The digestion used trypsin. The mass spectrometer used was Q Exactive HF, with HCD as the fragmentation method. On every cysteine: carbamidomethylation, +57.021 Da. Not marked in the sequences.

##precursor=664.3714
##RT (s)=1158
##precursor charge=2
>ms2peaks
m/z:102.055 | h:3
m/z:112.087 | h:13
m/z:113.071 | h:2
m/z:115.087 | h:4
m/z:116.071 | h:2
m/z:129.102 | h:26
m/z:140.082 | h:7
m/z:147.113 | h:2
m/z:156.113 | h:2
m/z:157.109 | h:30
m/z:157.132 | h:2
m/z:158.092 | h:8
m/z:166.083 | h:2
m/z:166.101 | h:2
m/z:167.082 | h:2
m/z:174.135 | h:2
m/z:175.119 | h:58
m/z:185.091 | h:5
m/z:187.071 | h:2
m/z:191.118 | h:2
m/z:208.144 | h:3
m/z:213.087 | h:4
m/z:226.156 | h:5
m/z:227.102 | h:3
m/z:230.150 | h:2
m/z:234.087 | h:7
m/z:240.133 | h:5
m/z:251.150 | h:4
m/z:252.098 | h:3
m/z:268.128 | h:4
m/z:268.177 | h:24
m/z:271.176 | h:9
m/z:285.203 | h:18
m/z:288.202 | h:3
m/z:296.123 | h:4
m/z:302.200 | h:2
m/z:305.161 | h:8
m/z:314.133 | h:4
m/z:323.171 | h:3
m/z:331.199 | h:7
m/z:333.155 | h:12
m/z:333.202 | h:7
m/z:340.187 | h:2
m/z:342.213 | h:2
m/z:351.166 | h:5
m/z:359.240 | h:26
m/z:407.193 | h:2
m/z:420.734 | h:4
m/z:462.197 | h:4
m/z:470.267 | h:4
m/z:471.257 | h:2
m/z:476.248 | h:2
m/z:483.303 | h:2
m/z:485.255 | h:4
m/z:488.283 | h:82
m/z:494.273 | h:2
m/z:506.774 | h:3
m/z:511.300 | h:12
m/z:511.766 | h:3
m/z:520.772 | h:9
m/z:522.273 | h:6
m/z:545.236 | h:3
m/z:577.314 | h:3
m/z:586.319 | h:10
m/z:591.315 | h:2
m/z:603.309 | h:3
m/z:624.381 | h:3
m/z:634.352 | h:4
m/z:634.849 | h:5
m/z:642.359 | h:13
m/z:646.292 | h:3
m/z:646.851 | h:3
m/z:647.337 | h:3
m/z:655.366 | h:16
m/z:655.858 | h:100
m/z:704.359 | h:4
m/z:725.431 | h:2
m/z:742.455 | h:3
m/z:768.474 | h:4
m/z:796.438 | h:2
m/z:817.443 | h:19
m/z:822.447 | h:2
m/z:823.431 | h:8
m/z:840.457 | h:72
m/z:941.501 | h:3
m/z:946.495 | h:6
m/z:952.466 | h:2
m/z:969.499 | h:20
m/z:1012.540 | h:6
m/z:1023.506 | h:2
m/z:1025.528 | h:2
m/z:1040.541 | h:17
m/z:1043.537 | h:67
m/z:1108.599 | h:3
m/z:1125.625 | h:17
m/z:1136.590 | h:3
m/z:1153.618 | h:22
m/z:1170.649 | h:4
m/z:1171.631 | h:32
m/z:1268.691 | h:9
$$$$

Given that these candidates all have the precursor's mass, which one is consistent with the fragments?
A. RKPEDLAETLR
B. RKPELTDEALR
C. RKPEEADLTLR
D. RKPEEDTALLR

Chosen: B (RKPELTDEALR). The number of matched b and y ions is 14 for A, 23 for B, 14 for C and 14 for D.

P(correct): 0.99
Peak labels:
- 102.055: imm E
- 112.087: imm R-NH3
- 157.109: y1-H2O
- 158.092: y1-NH3
- 175.119: y1
- 226.156: KP internal
- 227.102: PE internal
- 268.177: b2-NH3
- 271.176: y2-NH3
- 285.203: b2
- 288.202: y2
- 340.187: PEL internal
- 342.213: y3-NH3
- 359.240: y3
- 420.734: b7^2+
- 470.267: y4-H2O
- 471.257: y4-NH3
- 476.248: b8-H2O^2+
- 483.303: a4
- 485.255: b8^2+
- 488.283: y4
- 494.273: b4-NH3
- 511.300: b4
- 511.766: b9-H2O^2+
- 520.772: b9^2+
- 522.273: y9^2+
- 577.314: b10^2+
- 586.319: y10^2+
- 603.309: y5
- 624.381: b5
- 655.366: precursor-H2O^2+
- 655.858: precursor-NH3^2+
- 704.359: y6
- 725.431: b6
- 817.443: y7
- 822.447: b7-H2O
- 823.431: b7-NH3
- 840.457: b7
- 941.501: a8
- 952.466: b8-NH3
- 969.499: b8
- 1012.540: a9
- 1023.506: b9-NH3
- 1025.528: y9-H2O
- 1040.541: b9
- 1043.537: y9
- 1125.625: a10
- 1136.590: b10-NH3
- 1153.618: b10
- 1171.631: y10